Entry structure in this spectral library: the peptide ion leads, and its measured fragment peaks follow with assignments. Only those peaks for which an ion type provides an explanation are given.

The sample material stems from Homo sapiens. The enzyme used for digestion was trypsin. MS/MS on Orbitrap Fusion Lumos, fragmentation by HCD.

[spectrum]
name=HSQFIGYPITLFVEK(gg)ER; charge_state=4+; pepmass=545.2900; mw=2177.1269
175.119 <25.53> = y1+; 225.096 <24.47> = b2+; 294.179 <34.11> = internal PIT-H2O
312.190 <39.60> = internal PIT; 353.156 <31.80> = b3+; 472.233 <28.81> = a4+
500.226 <82.59> = b4+; 670.331 <93.28> = b6+; 673.381 <66.71> = y10++
675.341 <67.06> = y4+; 774.409 <94.10> = y5+; 921.483 <86.33> = y6+
1135.608 <100.00> = y8+
Estimated confidence: firm